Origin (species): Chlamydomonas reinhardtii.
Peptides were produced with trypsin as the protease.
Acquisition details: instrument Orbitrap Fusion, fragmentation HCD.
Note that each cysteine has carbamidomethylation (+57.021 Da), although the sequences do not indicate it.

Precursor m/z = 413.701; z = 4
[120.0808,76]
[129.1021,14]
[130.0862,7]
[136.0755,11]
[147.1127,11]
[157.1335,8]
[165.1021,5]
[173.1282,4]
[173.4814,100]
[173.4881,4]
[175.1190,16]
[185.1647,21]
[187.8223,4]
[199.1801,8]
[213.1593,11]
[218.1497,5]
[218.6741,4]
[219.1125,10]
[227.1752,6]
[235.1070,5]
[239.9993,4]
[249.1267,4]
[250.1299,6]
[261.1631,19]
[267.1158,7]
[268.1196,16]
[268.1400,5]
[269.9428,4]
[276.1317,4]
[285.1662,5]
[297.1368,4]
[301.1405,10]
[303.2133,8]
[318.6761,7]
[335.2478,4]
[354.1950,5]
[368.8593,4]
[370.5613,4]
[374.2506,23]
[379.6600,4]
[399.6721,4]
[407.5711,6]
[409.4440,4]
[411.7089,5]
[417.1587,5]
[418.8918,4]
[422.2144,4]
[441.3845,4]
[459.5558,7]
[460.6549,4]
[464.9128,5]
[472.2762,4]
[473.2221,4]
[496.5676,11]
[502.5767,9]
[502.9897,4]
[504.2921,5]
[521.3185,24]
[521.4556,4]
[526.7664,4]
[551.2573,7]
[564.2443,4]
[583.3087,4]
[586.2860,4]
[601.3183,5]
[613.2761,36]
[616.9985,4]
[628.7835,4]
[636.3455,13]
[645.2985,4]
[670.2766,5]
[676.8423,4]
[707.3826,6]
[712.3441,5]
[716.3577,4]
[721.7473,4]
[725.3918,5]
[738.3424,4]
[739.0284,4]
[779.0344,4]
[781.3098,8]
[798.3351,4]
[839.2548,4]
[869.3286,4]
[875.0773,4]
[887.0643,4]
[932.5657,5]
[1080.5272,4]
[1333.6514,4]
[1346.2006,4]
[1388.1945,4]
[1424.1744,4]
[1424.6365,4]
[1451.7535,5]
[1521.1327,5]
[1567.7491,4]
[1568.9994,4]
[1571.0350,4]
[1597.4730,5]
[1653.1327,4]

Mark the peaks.
y(1) (175.12), y(2) (303.21), y(3) (374.25), y(4) (521.32), y(4)(2+) (261.16), y(5) (636.35), y(5)(2+) (318.68), y(6) (707.38), y(6)(2+) (354.20), y(7)(2+) (411.71), y(12)(3+) (459.56), b(2) (276.13), y(4)-NH3 (504.29), prec-NH3(4+) (409.44), Imm-F (120.08)

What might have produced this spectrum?
FQRPGEDDADFAKR (secure)

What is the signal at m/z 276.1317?
The ion b(2) gives the peak at m/z 276.1317; it corresponds to the first 2 residues (FQ), charge 1+.

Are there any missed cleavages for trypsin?
The peptide has 1, after K13.

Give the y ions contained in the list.
y1, y2, y3, y4, y5, y6, y7 and y12.

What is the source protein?
Aminotransferase class I/classII large domain-containing protein (CHLRE_01g034050v5, A0A2K3E6X1), residues 340 to 353.